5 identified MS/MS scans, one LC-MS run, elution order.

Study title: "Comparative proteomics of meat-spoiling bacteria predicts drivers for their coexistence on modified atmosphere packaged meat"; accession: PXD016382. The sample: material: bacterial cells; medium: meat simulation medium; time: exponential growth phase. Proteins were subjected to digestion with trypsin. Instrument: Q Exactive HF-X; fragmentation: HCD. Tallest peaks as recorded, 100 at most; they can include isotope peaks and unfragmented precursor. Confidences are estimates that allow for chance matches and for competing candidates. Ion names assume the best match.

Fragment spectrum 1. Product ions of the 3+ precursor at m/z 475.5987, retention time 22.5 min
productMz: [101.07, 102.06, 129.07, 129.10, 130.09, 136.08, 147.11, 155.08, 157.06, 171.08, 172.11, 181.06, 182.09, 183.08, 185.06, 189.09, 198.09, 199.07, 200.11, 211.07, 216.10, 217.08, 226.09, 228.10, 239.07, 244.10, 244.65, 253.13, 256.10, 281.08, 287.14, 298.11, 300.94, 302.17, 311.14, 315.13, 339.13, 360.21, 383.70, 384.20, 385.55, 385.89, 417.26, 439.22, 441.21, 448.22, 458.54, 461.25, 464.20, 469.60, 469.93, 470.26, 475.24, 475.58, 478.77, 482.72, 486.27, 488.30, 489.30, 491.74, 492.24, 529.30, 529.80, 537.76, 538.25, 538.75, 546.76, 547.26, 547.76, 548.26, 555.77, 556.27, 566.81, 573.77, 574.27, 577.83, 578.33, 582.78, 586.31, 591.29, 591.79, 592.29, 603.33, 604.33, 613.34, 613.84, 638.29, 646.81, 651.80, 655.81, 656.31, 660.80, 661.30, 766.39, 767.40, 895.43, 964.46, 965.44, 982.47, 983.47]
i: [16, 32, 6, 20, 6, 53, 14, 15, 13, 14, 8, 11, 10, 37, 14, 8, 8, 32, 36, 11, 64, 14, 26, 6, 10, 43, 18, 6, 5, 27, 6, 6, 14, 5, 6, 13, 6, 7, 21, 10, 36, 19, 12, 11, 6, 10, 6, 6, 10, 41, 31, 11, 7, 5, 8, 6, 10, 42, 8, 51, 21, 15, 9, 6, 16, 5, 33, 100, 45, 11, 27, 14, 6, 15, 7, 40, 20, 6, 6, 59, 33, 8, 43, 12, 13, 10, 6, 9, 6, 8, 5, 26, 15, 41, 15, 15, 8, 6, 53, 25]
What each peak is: 147.11: y1; 486.27: y4; 478.77: y8²⁺; 529.30: y9²⁺; 577.83: y10²⁺; 385.55: y10³⁺; 613.34: y11²⁺; 200.11: b2; 129.10: y1-H2O; 130.09: y1-NH3; 182.09: b2-H2O; 183.08: b2-NH3; 253.13: b3-H2O; 461.25: b9-H2O²⁺; 566.81: b11-H2O²⁺; 101.07: a1; 172.11: a2; 469.60: parent-H2O³⁺; 385.89: y10³⁺ iso1; 469.93: parent-H2O³⁺ iso1; 470.26: parent-H2O³⁺ iso2; 529.80: y9²⁺ iso1; 578.33: y10²⁺ iso1; 613.84: y11²⁺ iso1
Putative IDs:
#1 QAAPTTNRVPNQK (high)
Monoisotopic mass: 1423.7532 Da
Species: Carnobacterium maltaromaticum

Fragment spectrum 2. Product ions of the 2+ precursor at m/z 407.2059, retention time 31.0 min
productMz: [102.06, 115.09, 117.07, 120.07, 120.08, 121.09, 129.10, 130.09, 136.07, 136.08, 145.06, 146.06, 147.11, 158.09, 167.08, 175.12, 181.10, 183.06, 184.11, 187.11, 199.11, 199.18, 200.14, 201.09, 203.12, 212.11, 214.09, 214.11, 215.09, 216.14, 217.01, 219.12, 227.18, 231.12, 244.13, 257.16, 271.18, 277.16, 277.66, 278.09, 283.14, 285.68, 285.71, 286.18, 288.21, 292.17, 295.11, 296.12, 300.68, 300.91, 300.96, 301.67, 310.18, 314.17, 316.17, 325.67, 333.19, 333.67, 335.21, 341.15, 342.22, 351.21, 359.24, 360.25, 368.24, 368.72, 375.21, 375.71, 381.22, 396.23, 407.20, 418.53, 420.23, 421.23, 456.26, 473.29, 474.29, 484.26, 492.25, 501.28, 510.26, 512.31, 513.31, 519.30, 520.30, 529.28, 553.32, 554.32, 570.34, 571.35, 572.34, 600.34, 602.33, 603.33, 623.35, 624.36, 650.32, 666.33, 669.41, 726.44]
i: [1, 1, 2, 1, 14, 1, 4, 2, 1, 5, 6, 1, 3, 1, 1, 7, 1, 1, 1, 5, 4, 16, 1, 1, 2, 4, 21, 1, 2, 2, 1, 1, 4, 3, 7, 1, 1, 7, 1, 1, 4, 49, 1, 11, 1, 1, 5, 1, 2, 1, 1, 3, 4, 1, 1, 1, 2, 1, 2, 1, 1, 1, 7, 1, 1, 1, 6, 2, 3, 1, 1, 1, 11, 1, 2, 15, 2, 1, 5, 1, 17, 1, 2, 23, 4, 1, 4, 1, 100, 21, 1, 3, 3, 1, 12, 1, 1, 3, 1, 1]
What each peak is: 175.12: y1; 333.19: y3; 420.23: y4; 519.30: y5; 666.33: y6; 333.67: y6²⁺; 295.11: b2; 158.09: y1-NH3; 316.17: y3-NH3; 501.28: y5-H2O; 602.33: y6-CH4SO; 301.67: y6-CH4SO²⁺; 231.12: b2-CH4SO; 375.21: parent-CH4SO²⁺; 407.20: parent²⁺; 120.08: Imm-F; 121.09: Imm-F iso1; 296.12: b2 iso1; 375.71: parent-CH4SO²⁺ iso1; 421.23: y4 iso1; 520.30: y5 iso1; 603.33: y6-CH4SO iso1
Putative IDs:
#1 FM(ox)VSTGR (high)
Monoisotopic mass: 812.3851 Da
Likely also present: SGVPNAIR, 2+, precursor 407.24. Ions: 145.06: b2; 244.13: b3; 288.21: y2; 359.24: y3; 473.29: y4; 570.34: y5; 669.41: y6; 726.44: y7

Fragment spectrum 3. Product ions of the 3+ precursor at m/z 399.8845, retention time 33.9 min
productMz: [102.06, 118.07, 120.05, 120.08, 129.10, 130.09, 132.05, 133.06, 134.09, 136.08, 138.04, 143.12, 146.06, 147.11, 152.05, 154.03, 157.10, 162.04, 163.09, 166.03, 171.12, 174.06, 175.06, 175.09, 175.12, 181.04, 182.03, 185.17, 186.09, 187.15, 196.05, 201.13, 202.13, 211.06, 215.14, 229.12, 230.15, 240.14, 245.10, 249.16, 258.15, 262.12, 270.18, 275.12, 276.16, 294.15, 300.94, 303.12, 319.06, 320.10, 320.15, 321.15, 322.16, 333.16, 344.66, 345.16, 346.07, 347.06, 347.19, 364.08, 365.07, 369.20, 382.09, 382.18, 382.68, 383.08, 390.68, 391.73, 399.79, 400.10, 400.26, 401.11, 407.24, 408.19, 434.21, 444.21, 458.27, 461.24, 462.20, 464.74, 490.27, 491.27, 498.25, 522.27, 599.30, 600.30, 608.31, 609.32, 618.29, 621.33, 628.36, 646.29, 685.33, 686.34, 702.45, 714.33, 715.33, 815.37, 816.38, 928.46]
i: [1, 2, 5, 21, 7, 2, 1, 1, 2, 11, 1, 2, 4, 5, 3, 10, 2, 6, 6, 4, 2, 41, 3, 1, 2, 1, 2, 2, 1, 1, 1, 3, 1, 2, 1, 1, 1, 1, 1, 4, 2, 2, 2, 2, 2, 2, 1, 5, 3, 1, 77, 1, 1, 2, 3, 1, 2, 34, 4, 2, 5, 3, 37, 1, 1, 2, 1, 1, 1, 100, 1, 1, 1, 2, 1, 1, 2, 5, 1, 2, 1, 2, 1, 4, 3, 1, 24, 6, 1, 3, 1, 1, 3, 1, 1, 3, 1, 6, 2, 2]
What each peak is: 175.12: y1; 369.20: y3; 498.25: y4; 599.30: y5; 714.33: y6; 815.37: y7; 408.19: y7²⁺; 928.46: y8; 464.74: y8²⁺; 171.12: b2; 270.18: b3; 143.12: a2; 102.06: Imm-E; 600.30: y5 iso1; 715.33: y6 iso1; 816.38: y7 iso1
Putative IDs:
#1 IGVLTDTEGHR (fairly high)
Monoisotopic mass: 1196.6149 Da
Species: Carnobacterium maltaromaticum

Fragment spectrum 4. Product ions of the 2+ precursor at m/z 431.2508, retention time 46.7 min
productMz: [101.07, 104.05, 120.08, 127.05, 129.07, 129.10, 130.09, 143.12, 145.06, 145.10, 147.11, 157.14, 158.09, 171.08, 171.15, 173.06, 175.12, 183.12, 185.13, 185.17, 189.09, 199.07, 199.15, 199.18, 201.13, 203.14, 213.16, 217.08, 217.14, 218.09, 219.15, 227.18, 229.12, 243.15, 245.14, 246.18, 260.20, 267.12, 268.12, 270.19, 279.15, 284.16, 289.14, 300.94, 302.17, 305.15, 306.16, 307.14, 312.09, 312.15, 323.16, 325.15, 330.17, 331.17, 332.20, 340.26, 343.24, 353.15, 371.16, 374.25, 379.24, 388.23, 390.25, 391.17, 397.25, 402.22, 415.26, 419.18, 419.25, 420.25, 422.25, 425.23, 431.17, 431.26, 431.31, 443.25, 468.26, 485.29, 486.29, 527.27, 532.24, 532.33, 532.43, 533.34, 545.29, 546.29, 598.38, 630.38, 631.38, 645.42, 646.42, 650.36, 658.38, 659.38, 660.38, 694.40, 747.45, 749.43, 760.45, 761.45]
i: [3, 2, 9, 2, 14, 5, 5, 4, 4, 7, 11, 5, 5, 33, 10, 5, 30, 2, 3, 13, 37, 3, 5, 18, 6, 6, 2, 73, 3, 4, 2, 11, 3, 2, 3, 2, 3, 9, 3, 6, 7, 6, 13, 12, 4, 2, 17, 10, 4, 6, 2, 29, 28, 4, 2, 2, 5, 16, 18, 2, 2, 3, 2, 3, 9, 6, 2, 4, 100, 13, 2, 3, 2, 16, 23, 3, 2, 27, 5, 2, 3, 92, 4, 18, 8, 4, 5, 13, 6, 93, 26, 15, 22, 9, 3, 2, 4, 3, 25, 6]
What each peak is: 175.12: y1; 306.16: y2; 419.25: y3; 532.33: y4; 645.42: y5; 760.45: y6; 217.08: b2; 330.17: b3; 443.25: b4; 158.09: y1-NH3; 289.14: y2-NH3; 402.22: y3-NH3; 199.07: b2-H2O; 189.09: a2; 302.17: a3; 415.26: a4; 422.25: parent-H2O²⁺; 199.18: internal-LI-CO; 201.13: internal-DL-CO; 217.14: internal-IM-CO; 227.18: internal-LI; 229.12: internal-DL; 245.14: internal-IM; 340.26: internal-LII; 104.05: Imm-M; 218.09: b2 iso1; 331.17: b3 iso1; 420.25: y3 iso1; 533.34: y4 iso1; 646.42: y5 iso1; 761.45: y6 iso1
Putative IDs:
#1 TDLIIMR (high)
Monoisotopic mass: 860.4790 Da
Species: Carnobacterium maltaromaticum

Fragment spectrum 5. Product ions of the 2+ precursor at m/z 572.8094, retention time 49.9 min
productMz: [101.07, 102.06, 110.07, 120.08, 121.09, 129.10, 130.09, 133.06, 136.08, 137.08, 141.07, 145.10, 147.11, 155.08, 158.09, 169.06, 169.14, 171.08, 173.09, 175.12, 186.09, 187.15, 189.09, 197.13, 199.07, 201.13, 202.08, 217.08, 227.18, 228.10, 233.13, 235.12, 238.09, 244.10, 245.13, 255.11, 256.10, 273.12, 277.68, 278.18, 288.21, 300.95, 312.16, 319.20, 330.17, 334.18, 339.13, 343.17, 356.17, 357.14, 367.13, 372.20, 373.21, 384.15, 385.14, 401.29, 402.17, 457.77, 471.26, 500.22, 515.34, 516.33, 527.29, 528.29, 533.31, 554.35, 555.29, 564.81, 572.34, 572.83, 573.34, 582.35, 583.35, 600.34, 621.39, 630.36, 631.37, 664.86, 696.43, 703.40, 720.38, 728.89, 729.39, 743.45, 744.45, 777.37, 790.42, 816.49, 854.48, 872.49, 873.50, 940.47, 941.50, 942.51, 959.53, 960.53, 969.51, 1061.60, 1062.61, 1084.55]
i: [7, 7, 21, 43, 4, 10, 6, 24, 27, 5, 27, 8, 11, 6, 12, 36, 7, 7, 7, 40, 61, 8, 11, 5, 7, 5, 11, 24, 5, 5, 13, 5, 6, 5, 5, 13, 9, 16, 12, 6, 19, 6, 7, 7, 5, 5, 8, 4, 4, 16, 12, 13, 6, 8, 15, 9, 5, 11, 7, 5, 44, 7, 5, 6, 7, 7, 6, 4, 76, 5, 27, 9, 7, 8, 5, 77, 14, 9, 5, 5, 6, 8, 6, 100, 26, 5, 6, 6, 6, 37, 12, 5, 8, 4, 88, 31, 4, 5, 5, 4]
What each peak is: 175.12: y1; 288.21: y2; 401.29: y3; 515.34: y4; 630.36: y5; 743.45: y6; 872.49: y7; 959.53: y8; 186.09: b2; 273.12: b3; 402.17: b4; 854.48: y7-H2O; 471.26: y8-H2O²⁺; 528.29: y9-H2O²⁺; 169.06: b2-NH3; 255.11: b3-H2O; 256.10: b3-NH3; 385.14: b4-NH3; 158.09: a2; 245.13: a3; 189.09: internal-SE-CO; 199.07: internal-SE-H2O; 202.08: internal-NS; 217.08: internal-SE; 227.18: internal-LL; 312.16: internal-SEL-H2O; 330.17: internal-SEL; 343.17: internal-LDN; 102.06: Imm-E; 631.37: y5 iso1; 744.45: y6 iso1; 873.50: y7 iso1; 960.53: y8 iso1
Putative IDs:
#1 ANSELDNLLR (high)
Monoisotopic mass: 1143.5884 Da
Species: Carnobacterium maltaromaticum